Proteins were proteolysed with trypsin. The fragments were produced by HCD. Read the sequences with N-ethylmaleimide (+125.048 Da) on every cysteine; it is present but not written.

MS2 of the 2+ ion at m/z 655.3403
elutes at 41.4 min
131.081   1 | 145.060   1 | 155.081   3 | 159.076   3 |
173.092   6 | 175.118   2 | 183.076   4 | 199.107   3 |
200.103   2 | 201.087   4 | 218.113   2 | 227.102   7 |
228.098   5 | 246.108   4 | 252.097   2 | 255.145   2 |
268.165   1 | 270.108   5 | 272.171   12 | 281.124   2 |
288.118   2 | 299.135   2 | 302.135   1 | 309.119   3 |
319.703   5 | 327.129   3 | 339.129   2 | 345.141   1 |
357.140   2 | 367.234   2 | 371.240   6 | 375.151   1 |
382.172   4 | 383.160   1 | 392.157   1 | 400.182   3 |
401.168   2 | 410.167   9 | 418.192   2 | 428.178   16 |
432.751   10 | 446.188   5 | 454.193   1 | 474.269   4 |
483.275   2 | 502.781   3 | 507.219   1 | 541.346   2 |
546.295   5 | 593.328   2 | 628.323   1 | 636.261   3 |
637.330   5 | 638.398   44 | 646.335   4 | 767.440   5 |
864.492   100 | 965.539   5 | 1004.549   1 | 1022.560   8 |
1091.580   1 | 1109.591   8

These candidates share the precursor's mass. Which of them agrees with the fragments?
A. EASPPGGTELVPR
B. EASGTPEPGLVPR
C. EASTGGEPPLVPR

B, i.e. EASGTPEPGLVPR. Ion matches (b and y): 7 for A, 17 for B and 10 for C.

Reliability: very strong, 99%
Peak labels: internal-AS-CO 131.08 | internal-SG 145.06 | internal-PG 155.08 | internal-AS 159.08 | a2 173.09 | y1 175.12 | b2-H2O 183.08 | internal-TP 199.11 | b2 201.09 | internal-PE 227.10 | internal-SGT-H2O 228.10 | internal-SGT 246.11 | y2-NH3 255.15 | internal-PGL 268.17 | b3-H2O 270.11 | y2 272.17 | b3 288.12 | y6^2+ 319.70 | b4-H2O 327.13 | b4 345.14 | internal-PGLV 367.23 | y3 371.24 | a5 418.19 | b5-H2O 428.18 | y8^2+ 432.75 | b5 446.19 | y9-H2O^2+ 474.27 | y9^2+ 483.28 | y10-H2O^2+ 502.78 | y5 541.35 | y11-H2O^2+ 546.30 | internal-PEPGLV 593.33 | y6 638.40 | precursor-H2O^2+ 646.34 | y7 767.44 | y8 864.49 | y9 965.54 | y10-H2O 1004.55 | y10 1022.56 | y11-H2O 1091.58 | y11 1109.59